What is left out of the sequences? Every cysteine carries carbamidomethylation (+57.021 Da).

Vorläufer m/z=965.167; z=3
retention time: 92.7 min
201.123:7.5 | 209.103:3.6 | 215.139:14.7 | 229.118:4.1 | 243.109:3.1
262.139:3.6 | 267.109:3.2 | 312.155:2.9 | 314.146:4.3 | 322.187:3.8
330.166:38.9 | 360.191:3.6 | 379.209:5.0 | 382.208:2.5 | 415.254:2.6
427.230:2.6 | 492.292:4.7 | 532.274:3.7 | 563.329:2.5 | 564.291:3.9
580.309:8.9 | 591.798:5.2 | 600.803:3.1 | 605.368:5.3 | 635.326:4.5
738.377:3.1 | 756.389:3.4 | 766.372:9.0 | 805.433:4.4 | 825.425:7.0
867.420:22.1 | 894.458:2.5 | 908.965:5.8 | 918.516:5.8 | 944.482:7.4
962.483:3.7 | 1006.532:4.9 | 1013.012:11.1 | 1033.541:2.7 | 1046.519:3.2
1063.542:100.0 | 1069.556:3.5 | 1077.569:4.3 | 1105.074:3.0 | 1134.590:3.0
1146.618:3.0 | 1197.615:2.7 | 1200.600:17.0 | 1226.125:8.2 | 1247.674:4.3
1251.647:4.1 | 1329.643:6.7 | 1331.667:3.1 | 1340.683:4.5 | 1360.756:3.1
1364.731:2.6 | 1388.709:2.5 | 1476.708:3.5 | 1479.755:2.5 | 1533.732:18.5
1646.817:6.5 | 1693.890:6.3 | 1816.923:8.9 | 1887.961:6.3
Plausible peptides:
1. TLDIGGQALHAGLIGFEHPVTGEYIER [99%]
PTMs: none; Molecular formula: C130H201N35O40; Monoisotopic mass: 2892.4770 Da; Explained intensity: 83%; Backbone bonds with an ion: 19 of 26; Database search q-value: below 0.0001; Neutral mass: 2892.479 Da; Stretches of unproven order: T1-L2, G6-Q7, P19-V20, G22-E23, Y24-R27
Labelled peaks: 201.123 [int. VT]; 209.103 [int. HA]; 215.139 [b2]; 229.118 [int. LD]; 243.109 [int. GGQ]; 267.109 [int. EH]; 312.155 [b3-H2O]; 314.146 [int. GGQA]; 322.187 [int. ALH]; 330.166 [b3]; 379.209 [int. LHAG]; 532.274 [y9²⁺]; 580.309 [y4]; 591.798 [y10-H2O²⁺]; 600.803 [y10²⁺]; 738.377 [b8-H2O]; 756.389 [b8]; 766.372 [y6]; 867.420 [y7]; 908.965 [y16²⁺]; 944.482 [y17²⁺]; 1006.532 [b10]; 1013.012 [y18²⁺]; 1046.519 [y9-NH3]; 1063.542 [y9]; 1069.556 [y19²⁺]; 1077.569 [b11]; 1105.074 [y20²⁺]; 1134.590 [b12]; 1197.615 [y22²⁺]; 1200.600 [y10]; 1226.125 [y23²⁺]; 1247.674 [b13]; 1329.643 [y11]; 1331.667 [y25-NH3²⁺]; 1360.756 [b14]; 1476.708 [y12]; 1533.732 [y13]; 1646.817 [y14]; 1693.890 [b17]; 1816.923 [y16]; 1887.961 [y17]

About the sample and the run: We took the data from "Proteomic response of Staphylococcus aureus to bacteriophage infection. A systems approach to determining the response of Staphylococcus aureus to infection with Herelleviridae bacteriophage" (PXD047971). The sample under study is from Staphylococcus aureus. Sample conditions: strain: SA191REV (sequence type 239); material: cells; medium: LB. Digestion of the proteins employed trypsin. The mass spectrometer was Q Exactive HF.